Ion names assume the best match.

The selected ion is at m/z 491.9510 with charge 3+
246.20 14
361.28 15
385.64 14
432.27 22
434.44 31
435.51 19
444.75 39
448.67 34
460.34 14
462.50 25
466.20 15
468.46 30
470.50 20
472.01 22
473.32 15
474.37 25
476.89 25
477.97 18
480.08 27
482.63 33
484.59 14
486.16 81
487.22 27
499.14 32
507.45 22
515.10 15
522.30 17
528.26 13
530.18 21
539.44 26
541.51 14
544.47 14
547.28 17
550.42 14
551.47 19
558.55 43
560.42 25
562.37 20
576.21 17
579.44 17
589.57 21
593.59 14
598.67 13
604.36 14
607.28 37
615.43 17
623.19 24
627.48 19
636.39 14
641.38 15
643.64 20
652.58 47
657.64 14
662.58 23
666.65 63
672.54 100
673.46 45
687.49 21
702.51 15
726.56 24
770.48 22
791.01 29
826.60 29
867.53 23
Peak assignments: y4 = 432.27 | y5 +K = 560.42 | y9^2+ = 515.10 | y10^2+ +S = 558.55 | y11^2+ +E = 623.19 | y12^2+ +S = 666.65 | y12^3+ = 444.75 | y13^3+ +A = 468.46 | b12^2+ = 607.28 | precursor-H2O^3+ = 486.16
Interpretation: AASESKNLLKVASR
Match probability: 99%
Precursor mass error: +0.1 ppm | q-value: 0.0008 | Organism: Pogona vitticeps | Precursor neutral mass: 1472.831 Da

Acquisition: The biological material was derived from Pogona vitticeps. enzyme=trypsin. Mass spectrometer used: Orbitrap Fusion Lumos. Fragment m/z values are accurate only to about 0.5.